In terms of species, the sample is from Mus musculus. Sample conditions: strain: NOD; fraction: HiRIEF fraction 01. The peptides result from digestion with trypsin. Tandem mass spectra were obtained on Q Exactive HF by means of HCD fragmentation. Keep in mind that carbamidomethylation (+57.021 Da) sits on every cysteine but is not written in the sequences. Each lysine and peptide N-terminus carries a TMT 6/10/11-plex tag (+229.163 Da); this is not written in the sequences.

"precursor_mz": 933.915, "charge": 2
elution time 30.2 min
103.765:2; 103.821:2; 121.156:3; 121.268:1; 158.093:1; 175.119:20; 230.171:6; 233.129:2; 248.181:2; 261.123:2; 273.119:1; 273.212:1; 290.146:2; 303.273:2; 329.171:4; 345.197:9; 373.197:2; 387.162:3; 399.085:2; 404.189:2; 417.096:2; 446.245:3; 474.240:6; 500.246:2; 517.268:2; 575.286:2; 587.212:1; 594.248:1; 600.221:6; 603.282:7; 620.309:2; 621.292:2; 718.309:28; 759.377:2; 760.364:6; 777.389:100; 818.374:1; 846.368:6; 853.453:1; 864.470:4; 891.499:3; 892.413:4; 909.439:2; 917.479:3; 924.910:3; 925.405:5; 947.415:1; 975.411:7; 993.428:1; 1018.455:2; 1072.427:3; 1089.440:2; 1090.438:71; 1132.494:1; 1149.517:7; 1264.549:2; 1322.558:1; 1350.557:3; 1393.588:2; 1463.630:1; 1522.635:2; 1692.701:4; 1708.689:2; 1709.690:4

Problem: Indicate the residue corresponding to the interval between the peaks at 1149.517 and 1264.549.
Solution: The observed gap, 115.032, agrees with the residue mass of aspartate (D), 115.027.

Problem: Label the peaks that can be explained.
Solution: 175.119 y1 +R, 290.146 y2 +D, 404.189 y3 +N, 517.268 y4 +L, 777.389 y6 +PY, 892.413 y7 +D, 1149.517 y9 +QE, 1264.549 y10 +D, 1393.588 y11 +E, 1522.635 y12 +E, 345.197 b1 +D, 474.240 b2 +E, 603.282 b3 +E, 718.309 b4 +D, 846.368 b5 +Q, 975.411 b6 +E, 1090.438 b7 +D, 1350.557 b9 +PY, 1463.630 b10 +L, 1692.701 b12 +ND, 158.093 y1-17, 273.119 y2-17, 387.162 y3-17, 500.246 y4-17, 759.377 y6-18, 760.364 y6-17, 1132.494 y9-17, 1072.427 b7-18, 446.245 a2, 575.286 a3, 818.374 a5, 947.415 a6, 1322.558 a9, 924.910 parent-18^2+, 925.405 parent-17^2+, 233.129 int PY-28, 261.123 int PY, 230.171 whole tag

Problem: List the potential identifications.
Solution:
1. DEEDQEDPYLNDR - 0.99